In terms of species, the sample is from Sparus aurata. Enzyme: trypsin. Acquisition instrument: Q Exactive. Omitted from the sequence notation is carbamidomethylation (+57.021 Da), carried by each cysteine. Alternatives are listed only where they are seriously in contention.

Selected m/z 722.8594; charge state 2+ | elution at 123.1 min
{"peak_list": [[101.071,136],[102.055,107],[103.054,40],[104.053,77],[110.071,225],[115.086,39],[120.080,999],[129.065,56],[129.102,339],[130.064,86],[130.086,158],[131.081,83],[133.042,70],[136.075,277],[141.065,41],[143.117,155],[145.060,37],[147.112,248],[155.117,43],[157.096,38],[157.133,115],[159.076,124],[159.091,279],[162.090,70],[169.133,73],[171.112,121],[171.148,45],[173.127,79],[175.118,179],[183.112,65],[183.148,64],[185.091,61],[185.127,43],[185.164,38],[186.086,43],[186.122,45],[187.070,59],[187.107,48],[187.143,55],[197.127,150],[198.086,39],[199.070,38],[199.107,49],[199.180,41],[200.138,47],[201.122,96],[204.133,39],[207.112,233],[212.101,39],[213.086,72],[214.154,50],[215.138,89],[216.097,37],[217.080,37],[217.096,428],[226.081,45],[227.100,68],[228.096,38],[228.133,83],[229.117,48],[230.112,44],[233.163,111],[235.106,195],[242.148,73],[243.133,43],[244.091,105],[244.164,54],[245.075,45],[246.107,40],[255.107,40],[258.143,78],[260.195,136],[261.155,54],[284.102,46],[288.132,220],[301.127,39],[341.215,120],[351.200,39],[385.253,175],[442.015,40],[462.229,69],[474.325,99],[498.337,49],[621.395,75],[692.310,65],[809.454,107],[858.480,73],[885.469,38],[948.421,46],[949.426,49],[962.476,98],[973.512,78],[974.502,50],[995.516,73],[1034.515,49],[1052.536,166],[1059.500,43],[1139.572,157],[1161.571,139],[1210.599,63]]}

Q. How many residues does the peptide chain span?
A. Number of residues: 14.

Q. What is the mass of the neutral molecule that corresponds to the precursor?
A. The expression (m/z − 1.00728) × 2 evaluates to 1443.704 Da.

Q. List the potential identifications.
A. FSASGGEGMFTILK 99%

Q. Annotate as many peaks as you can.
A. 147.112 (y1), 260.195 (y2), 474.325 (y4), 621.395 (y5), 809.454 (y7), 995.516 (y9), 1052.536 (y10), 1139.572 (y11), 1210.599 (y12), 235.106 (b2), 129.102 (y1-H2O), 130.086 (y1-NH3), 217.096 (b2-H2O), 288.132 (b3-H2O), 207.112 (a2), 198.086 (int. ASG-H2O), 216.097 (int. ASG), 226.081 (int. GGE-H2O), 228.096 (int. SAS-H2O), 244.091 (int. GGE), 246.107 (int. SAS), 102.055 (imm(E)), 104.053 (imm(M)), 120.080 (imm(F))

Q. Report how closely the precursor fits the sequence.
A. Using the theoretical m/z of 722.8607, one obtains an error of -1.8 ppm.

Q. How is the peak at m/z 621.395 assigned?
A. Ion y5 is the peak at m/z 621.395: the last 5 residues (FTILK), charge 1+.